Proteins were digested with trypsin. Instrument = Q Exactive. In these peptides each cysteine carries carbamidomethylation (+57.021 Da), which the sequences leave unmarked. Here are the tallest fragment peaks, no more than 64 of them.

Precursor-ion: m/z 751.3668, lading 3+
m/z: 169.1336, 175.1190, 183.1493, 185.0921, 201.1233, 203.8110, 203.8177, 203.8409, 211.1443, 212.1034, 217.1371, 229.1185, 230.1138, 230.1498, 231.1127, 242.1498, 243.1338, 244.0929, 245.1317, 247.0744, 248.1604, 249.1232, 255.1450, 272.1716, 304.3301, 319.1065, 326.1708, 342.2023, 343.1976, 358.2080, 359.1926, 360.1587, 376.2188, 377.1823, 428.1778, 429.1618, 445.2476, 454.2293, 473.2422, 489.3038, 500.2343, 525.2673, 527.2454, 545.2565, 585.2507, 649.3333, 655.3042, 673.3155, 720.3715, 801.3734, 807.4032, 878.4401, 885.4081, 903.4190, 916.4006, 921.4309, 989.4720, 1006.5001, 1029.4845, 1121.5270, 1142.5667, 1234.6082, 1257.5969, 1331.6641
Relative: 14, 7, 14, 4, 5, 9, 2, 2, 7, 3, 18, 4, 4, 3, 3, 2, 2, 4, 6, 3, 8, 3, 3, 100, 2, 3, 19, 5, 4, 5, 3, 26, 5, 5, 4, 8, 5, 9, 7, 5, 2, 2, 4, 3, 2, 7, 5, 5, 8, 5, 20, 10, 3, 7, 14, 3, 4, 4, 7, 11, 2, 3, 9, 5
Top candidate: QTTDVGAFTPLDQASACLQTK
Probability: 0.99
Could also be: n/a
Mods: only the fixed ones
Precursor error: -0.2 ppm
Share of listed intensity explained: 39%
Bonds covered: 14 of 20
Order taken from the database: Q1-T2, T3-V5, G6-A7, F8-T9, T20-K21
Fragment assignments: {"807.4032": "y7", "326.1708": "internal PLD", "1121.5270": "y10", "878.4401": "y8", "454.2293": "internal PLDQ", "720.3715": "y6", "429.1618": "b4-NH3", "248.1604": "y2", "649.3333": "y5", "903.4190": "b9-H2O", "1331.6641": "y12", "673.3155": "b7", "655.3042": "b7-H2O", "489.3038": "y4", "377.1823": "internal GAFT", "358.2080": "y3-H2O", "376.2188": "y3", "1006.5001": "y9", "343.1976": "internal LQT", "230.1138": "b2", "989.4720": "y9-NH3", "527.2454": "b5-H2O", "428.1778": "b4-H2O", "1234.6082": "y11", "359.1926": "y3-NH3", "545.2565": "b5", "319.1065": "internal SAC", "921.4309": "b9", "212.1034": "b2-H2O", "230.1498": "y2-H2O", "525.2673": "internal PLDQA", "585.2507": "b6-NH3"}